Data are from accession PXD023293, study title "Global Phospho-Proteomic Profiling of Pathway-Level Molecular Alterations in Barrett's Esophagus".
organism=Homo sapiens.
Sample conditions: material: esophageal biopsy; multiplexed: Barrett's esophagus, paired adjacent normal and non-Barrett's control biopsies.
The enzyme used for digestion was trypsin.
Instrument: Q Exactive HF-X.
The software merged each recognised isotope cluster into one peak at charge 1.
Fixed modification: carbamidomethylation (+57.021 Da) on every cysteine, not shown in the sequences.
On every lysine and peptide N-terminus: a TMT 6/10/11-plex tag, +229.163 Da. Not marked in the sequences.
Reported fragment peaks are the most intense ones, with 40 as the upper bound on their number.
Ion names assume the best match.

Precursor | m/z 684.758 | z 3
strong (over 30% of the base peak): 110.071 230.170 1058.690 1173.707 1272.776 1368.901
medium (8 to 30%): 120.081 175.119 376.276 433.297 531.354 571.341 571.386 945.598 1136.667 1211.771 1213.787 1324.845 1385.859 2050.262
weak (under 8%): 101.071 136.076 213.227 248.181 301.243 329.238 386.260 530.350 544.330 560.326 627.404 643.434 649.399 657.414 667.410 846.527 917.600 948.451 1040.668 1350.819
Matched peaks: 101.071 -> immonium Q | 110.071 -> immonium H | 230.170 -> whole tag | 376.276 -> y1 | 433.297 -> y2 | 530.350 -> y3 | 649.399 -> y4-H2O | 667.410 -> y4 | 846.527 -> b3 | 917.600 -> a4 | 945.598 -> b4 | 1040.668 -> b5-H2O | 1058.690 -> b5 | 1173.707 -> b6 | 1272.776 -> b7 | 1385.859 -> b8
Peptide call: KQMVIDVLHPGK [98%]
PTMs: only the fixed ones
Calculated mass: 2051.2534 Da
Explained intensity: 58%
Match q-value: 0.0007
Protein: Small ribosomal subunit protein eS24 (RPS24, P62847)
Position in protein: 21-32
Precursor neutral mass: 2051.252 Da
Order not shown by the fragments: K1-M3